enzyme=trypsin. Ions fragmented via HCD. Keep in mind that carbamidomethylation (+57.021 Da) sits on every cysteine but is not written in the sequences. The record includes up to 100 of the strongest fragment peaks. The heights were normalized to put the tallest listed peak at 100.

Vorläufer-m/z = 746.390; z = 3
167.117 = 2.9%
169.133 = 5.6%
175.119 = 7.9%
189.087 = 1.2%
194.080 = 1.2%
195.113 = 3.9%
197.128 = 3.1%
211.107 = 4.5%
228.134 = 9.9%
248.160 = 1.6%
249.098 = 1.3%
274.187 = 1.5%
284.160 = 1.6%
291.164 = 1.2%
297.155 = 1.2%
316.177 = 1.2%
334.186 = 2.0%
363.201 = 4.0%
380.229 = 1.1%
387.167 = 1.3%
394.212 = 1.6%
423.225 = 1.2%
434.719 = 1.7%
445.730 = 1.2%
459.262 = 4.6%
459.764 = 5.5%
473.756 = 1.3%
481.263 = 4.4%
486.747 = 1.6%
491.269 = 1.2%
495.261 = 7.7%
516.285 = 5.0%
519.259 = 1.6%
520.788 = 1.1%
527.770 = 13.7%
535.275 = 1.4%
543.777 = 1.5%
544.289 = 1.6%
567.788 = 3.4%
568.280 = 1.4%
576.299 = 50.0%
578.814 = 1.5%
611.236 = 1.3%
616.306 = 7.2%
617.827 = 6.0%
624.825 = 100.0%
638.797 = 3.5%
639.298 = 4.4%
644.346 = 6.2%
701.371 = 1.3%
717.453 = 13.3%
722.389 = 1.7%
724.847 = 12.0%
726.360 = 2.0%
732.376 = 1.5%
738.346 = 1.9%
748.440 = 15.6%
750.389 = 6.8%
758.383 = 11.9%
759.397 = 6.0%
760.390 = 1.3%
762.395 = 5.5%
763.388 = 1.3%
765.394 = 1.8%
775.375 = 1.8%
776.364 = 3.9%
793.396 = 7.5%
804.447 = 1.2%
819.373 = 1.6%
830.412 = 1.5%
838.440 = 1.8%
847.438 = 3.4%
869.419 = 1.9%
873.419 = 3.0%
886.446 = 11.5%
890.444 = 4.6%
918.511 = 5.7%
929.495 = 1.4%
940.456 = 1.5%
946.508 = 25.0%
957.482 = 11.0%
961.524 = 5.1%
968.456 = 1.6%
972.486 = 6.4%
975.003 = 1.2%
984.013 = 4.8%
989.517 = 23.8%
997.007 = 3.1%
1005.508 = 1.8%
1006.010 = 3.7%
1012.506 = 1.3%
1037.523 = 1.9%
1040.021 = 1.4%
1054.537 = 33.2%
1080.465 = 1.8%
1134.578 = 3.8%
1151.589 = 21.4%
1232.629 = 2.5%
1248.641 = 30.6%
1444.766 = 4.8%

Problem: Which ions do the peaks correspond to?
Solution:
y1	175.119
y2	274.187
y4	516.285
y5	644.346
y6	758.383
y7	886.446
y8	957.482
y9	1054.537
y9²⁺	527.770
y10	1151.589
y10²⁺	576.299
y11	1248.641
y11²⁺	624.825
y13	1444.766
y17²⁺	984.013
b6	793.396
b7	890.444
b7²⁺	445.730
b8	989.517
b8²⁺	495.261
y7-NH3	869.419
y8-NH3	940.456
y9-NH3²⁺	519.259
y10-NH3²⁺	567.788
y11-NH3²⁺	616.306
y17-H2O²⁺	975.003
b6-H2O	775.375
b6-NH3	776.364
b7-NH3	873.419
b8-NH3	972.486
b8-NH3²⁺	486.747
b9-NH3²⁺	535.275
a6	765.394
a8	961.524
int PP-CO	167.117
int PV-CO	169.133
int PP	195.113
int PV	197.128
int QV	228.134
int PAQ	297.155
int HPV	334.186
int PPPA	363.201
int KQHP	491.269

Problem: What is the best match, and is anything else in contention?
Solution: [+43.0058]-VQEKQHPVPPPAQNQNQVR
Estimated probability: 98%

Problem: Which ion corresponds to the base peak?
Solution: The annotation at m/z 624.825 is y11²⁺, which stands for the last 11 residues (PPPAQNQNQVR), charge 2+.

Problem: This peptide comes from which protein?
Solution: Zyxin (ZYX, Q15942), residues 325 to 343.

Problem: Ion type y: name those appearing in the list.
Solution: y1, y2, y4, y5, y6, y7, y8, y9, y10, y11, y13 and y17.